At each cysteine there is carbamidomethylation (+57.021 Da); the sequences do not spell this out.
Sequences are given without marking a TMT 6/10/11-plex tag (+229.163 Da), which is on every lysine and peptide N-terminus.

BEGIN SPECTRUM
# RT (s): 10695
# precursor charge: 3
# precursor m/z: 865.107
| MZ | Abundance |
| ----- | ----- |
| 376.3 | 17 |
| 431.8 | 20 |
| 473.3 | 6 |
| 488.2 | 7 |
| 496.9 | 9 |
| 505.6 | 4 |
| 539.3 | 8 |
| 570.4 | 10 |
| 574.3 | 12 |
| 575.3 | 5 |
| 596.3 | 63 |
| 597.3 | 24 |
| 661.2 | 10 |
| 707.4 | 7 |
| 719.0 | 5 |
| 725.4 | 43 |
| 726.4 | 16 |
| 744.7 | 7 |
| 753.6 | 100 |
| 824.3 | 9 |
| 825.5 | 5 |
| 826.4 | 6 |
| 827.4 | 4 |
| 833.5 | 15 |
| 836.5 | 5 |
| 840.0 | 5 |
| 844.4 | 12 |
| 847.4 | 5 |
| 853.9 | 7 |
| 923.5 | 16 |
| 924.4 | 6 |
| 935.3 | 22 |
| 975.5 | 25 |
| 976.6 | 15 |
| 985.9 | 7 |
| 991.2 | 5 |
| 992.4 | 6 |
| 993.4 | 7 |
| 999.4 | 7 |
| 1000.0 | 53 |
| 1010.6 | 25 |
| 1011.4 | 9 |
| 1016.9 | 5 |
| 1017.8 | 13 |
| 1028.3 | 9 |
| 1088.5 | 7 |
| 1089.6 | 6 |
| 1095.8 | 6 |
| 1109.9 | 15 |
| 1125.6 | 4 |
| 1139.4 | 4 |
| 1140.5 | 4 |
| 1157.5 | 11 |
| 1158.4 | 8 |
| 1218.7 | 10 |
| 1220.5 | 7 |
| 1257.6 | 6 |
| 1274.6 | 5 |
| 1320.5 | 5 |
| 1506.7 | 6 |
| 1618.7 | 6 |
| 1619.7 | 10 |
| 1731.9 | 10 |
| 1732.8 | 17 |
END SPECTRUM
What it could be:
  DNDSYVSFYNALLHEGYK	very high
Molecular formula: C113[13C]8H175N25[15N]2O36
Calculated mass: 2592.2902 Da
Explained intensity: 69%
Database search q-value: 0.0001
Protein match: Apoptotic protease-activating factor 1 (APAF1, O14727)
Residues: 64-81
Taxon: Homo sapiens
Neutral mass: 2592.299 Da
Order taken from the database: D1-D3, S4-Y5, S7-F8, N10-A11
Annotated peaks:
y1 376.3
y5(2+) 431.8
y6(2+) 488.2
y2 539.3
b3 574.3
b3 isotope 575.3
y3 596.3
y3 isotope 597.3
b4 or b9(2+) 661.2
y4-H2O 707.4
y10(2+) 719.0
y4 725.4
y4 isotope 726.4
b11(2+) 753.6
b5 824.3
b5 isotope 825.5
y5-H2O 844.4
b6 923.5
b6 isotope 924.4
b14(2+) 935.3
y6 975.5
y6 isotope 976.6
b7-H2O 992.4
b7-NH3 993.4
b15(2+) 999.4
y15(2+) or b7 1010.6
b16(2+) 1028.3
y7 1088.5
b17(2+) 1109.9
b8-NH3 1140.5
b8 1157.5
b8 isotope 1158.4
b9 1320.5
b12 1618.7
b13 1731.9

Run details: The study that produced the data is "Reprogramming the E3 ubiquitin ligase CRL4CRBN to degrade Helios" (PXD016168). The analysed material came from Homo sapiens. Recorded for this sample: run type: fraction series; strain: Jurkat; material: cells; health: T-cell acute lymphoblastic leukemia cell line; time: 4 hours; tmt channels: vehicle (DMSO) x3, ALV1 1 µM, ALV2 1 µM; fraction: 3. Digestion was done with trypsin. Acquisition: CID on Orbitrap Fusion Lumos. Low-resolution MS/MS; allow 0.5 m/z on fragment masses.